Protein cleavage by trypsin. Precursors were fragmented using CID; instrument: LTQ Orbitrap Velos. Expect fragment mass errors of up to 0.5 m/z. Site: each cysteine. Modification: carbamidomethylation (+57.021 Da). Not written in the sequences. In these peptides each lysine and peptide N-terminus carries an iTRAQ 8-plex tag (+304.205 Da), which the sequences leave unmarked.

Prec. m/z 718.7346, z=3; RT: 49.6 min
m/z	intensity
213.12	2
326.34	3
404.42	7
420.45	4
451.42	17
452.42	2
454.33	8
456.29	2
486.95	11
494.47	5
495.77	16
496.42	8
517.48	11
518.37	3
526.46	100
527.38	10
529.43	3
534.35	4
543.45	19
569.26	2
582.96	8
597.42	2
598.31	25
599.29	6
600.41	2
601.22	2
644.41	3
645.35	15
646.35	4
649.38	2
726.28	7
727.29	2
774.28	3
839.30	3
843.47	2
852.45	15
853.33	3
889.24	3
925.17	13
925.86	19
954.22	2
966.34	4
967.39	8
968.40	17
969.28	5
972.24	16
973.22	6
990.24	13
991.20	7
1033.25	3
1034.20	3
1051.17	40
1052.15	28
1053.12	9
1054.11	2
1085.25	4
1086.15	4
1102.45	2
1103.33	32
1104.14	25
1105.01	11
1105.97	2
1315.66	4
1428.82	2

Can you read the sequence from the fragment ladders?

The precursor sits at m/z 718.7346 with charge 3+, so the neutral mass is 2153.182 Da.

The y ladder begins at 19.018 (water plus a proton) and is read from the C-terminus:
y1 451.42: +432.40 = K(+304.21)
y2 598.31: +146.89 = tentatively F, or M(+15.99)
y3 726.28: +127.97 = Q
y4 839.30: +113.02 = L/I
y6 1051.17: +211.87 = possibly D + P, or L/I + V
End of the y ladder to MH+: 1103.02 = an open gap

Take a proton (1.007) as the start and read the b series from the N-terminus:
b1 404.42: +403.41 = V with the terminal +304.21
b3 645.35: +240.93 = possibly L/I + Q
b4 774.28: +128.93 = E
b5 889.24: +114.96 = D
b6 990.24: +101.00 = T
b7 1103.33: +113.09 = L/I
b9 1315.66: +212.33 = possibly D + P, or L/I + V
b10 1428.82: +113.16 = L/I
Remainder from the last b ion to MH+ minus water: 707.36 = an open gap

So far the sequence reads V{240.93}EDTL{212.33}LQ{146.89}K, with masses in place of the unread parts. I and L are not distinguished.

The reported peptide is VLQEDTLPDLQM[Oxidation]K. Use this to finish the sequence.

LQ weighs 241.143, for the gap of 240.93.
PD weighs 212.080, for the gap of 212.33.
M[Oxidation] weighs 147.035, for the gap of 146.89.
The whole peptide comes to 2153.186 Da, against 2153.182 measured.

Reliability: very strong
Fragment ions: 451.42 (y1) | 598.31 (y2) | 726.28 (y3) | 839.30 (y4) | 1051.17 (y6) | 526.46 (y6(2+)) | 582.96 (y7(2+)) | 404.42 (b1) | 645.35 (b3) | 774.28 (b4) | 889.24 (b5) | 990.24 (b6) | 495.77 (b6(2+)) | 1103.33 (b7) | 1315.66 (b9) | 1428.82 (b10) | 852.45 (b12(2+)) | 486.95 (b6-H2O(2+)) | 543.45 (b7-H2O(2+)) | 843.47 (b12-H2O(2+)) | 517.48 (b2 or y6-H2O(2+)) | 452.42 (y1+i) | 599.29 (y2+i) | 646.35 (b3+i) | 727.29 (y3+i) | 991.20 (b6+i) | 1052.15 (y6+i) | 1104.14 (b7+i)